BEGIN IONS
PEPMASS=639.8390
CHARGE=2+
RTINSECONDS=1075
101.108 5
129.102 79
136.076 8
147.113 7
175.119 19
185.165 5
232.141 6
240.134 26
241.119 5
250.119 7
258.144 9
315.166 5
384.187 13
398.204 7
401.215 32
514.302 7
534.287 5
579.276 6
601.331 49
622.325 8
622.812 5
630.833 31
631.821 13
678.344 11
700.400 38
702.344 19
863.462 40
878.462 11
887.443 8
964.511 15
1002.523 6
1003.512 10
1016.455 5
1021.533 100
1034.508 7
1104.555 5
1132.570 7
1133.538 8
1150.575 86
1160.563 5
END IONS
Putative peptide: KEGTYVSIPER (confidence 99%)
Mods: none
Mass error: +1.5 ppm
Share of listed intensity explained: 75%
Protein's organism: Cellulophaga lytica
Marked peaks: 175.119 (y1 +R) | 401.215 (y3 +PE) | 514.302 (y4 +I) | 601.331 (y5 +S) | 700.400 (y6 +V) | 863.462 (y7 +Y) | 964.511 (y8 +T) | 1021.533 (y9 +G) | 1150.575 (y10 +E) | 258.144 (b2 +KE) | 315.166 (b3 +G) | 579.276 (b5 +TY) | 678.344 (b6 +V) | 878.462 (b8 +SI) | 1104.555 (b10 +PE) | 384.187 (y3-NH3) | 1003.512 (y9-H2O) | 1132.570 (y10-H2O) | 1133.538 (y10-NH3) | 240.134 (b2-H2O) | 241.119 (b2-NH3) | 398.204 (b4-H2O) | 101.108 (a1) | 630.833 (precursor-H2O^2) | 136.076 (imm Y)

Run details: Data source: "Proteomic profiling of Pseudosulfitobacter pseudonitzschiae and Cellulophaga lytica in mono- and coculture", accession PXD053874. Species in the dataset: Cellulophaga lytica and Pseudosulfitobacter pseudonitzschiae. Sample conditions: material: cells from agar colonies; medium: RMAR agar (1.2% agar). Cleavage enzyme: trypsin. Instrument: Orbitrap Exploris 480; fragmentation: HCD.